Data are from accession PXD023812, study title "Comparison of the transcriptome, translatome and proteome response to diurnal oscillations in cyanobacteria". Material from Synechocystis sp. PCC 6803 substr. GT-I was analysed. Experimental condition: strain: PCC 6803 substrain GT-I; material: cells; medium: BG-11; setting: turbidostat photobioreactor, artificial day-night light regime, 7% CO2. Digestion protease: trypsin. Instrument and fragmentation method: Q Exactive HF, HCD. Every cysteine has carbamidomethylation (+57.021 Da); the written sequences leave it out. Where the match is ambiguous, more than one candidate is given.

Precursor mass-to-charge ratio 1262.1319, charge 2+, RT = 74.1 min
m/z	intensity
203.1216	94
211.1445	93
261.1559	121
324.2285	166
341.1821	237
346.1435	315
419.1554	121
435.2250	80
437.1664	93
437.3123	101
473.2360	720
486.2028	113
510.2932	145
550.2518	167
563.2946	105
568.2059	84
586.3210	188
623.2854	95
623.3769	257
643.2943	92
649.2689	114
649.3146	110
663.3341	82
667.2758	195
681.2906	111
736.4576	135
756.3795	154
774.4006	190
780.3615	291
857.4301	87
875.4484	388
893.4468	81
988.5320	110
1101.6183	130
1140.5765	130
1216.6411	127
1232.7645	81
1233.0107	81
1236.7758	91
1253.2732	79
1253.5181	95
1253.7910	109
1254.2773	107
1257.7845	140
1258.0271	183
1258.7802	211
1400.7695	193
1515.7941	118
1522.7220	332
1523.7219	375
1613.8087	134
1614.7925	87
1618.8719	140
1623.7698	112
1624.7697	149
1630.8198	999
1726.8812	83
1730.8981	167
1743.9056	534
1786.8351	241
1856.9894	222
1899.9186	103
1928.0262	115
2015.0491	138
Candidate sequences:
- MVDYSALIN[Deamidated]DALDLITSTLPDKN [confident]
Modifications: deamidation on N9
Chemical formula: C110H179N25O40S
Calculated monoisotopic mass: 2522.2462 Da
Matched intensity: 54%
Observed mass: 2522.249 Da
Residues the ladder does not order: M1-D3, A11-L12, S17-T18, P20-D21, K22-N23
Matched peaks: a2+ 203.12, int LP 211.14, y2+ 261.16, int PDK 341.18, b3+ 346.14, int YSAL 435.23, int DYSA 437.17, y4+ 473.24, y5+ 586.32, b6-H2O+ 649.27, b6+ 667.28, y7+ 774.40, b7+ 780.36, y8-H2O+ 857.43, y8+ 875.45, b8+ 893.45, y9+ 988.53, y10+ 1101.62, y11+ 1216.64, y13+ 1400.77, y14+ 1515.79, y15+ 1630.82, y16-NH3+ 1726.88, y16+ 1743.91, y17+ 1856.99, y18+ 1928.03, y19+ 2015.05